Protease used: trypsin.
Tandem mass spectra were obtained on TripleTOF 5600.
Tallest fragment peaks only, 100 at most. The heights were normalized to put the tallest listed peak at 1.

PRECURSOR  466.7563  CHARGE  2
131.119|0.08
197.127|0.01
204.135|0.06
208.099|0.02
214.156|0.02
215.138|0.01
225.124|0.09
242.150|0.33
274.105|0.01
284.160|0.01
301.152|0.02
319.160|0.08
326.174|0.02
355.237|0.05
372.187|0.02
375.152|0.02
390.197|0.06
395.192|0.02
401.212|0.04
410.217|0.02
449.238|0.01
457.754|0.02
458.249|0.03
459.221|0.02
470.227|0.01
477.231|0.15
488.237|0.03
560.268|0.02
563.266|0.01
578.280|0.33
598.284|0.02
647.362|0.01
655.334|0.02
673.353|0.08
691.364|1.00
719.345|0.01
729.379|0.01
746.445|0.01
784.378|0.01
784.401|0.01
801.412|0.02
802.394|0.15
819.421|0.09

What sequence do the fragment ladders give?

Converting the precursor at m/z 466.7563 (2+) to neutral mass gives 931.498 Da.

y series read C-terminus first; origin at water plus a proton (19.018):
y2 204.135: +185.117 = a gap that fits G + K (order open)
y3 319.160: +115.025 = D
y4 390.197: +71.037 = A
y5 477.231: +87.034 = S
y6 578.280: +101.049 = T
y7 691.364: +113.084 = L/I
y8 819.421: +128.057 = Q
What is left from the last y ion to MH+: 113.08 = L/I

The b series is read from the N-terminus and starts from a proton (1.007):
b2 242.150: +241.143 = a gap that fits L/I + Q (order open)
b3 355.237: +113.087 = L/I
b? 729.379: +374.142 = unidentified residues
What is left from the last b ion to MH+ less water: 185.12 = a gap that fits G + K (order open)

These steps get as far as LQLTSAD[gap 185.117], leaving the gaps open. Any L could be I.

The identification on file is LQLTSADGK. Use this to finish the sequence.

185.117 = GK (calculated 185.116)
Calculated mass 931.497 Da; observed 931.498 Da.

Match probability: 99%
What each peak is: 197.13 [int LT-18], 204.14 [y2], 214.16 [a2], 215.14 [int LT], 225.12 [b2-17], 242.15 [b2], 274.11 [int SAD], 301.15 [y3-18], 319.16 [y3], 355.24 [b3], 372.19 [y4-18], 375.15 [int TSAD], 390.20 [y4], 401.21 [y8-18(2+)], 410.22 [y8(2+)], 457.75 [precursor-18(2+)], 458.25 [precursor-17(2+)], 459.22 [y5-18], 477.23 [y5], 560.27 [y6-18], 578.28 [y6], 673.35 [y7-18], 691.36 [y7], 729.38 [b7], 801.41 [y8-18], 802.39 [y8-17], 819.42 [y8]